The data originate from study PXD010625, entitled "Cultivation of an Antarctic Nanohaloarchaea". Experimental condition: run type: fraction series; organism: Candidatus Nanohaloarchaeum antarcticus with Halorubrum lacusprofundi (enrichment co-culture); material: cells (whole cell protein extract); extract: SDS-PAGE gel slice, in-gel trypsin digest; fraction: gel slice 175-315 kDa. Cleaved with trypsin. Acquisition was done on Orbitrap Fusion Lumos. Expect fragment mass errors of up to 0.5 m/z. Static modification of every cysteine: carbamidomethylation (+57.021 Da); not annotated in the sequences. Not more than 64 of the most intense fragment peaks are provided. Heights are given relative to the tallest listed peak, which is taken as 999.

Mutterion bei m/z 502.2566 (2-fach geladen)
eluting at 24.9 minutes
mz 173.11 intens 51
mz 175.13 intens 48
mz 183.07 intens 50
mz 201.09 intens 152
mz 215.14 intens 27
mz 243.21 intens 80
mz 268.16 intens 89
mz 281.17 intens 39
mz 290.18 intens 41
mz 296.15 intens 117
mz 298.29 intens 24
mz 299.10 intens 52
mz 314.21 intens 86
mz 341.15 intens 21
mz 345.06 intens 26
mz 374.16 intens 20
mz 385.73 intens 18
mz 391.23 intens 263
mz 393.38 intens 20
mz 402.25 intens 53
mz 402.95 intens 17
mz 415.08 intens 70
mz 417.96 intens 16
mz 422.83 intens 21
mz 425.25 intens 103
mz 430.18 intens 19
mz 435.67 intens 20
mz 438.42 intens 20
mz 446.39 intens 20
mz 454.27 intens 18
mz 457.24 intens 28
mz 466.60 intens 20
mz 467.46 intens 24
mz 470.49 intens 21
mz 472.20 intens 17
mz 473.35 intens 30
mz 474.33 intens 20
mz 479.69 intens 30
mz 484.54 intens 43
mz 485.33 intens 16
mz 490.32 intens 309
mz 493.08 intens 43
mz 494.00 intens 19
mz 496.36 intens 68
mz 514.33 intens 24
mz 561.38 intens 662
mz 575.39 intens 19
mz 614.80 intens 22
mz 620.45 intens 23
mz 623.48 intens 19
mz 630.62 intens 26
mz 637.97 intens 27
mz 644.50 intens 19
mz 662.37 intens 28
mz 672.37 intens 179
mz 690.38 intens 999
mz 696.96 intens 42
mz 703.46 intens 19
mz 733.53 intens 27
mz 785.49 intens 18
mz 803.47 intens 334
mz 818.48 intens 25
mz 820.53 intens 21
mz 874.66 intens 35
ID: EAIEAVTDR
P(correct): 0.99
Could also be: none found
Mods: none
Molecular formula: C41H70N12O17
Share of listed intensity explained: 75%
Cleavages seen: 7 of 8
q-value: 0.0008
Identified fragments:
y6+	690.38
y5+	561.38
y7+	803.47
y4+	490.32
y3+	391.23
y6-H2O+	672.37
b2+	201.09
b3-H2O+	296.15
b4-H2O+	425.25
b3+	314.21
b5-H2O+	496.36
y7++	402.25
a2+	173.11
b2-H2O+	183.07
y1+	175.13
y2+	290.18
y5++	281.17
y4-NH3+	473.35
b5+	514.33
y3-NH3+	374.16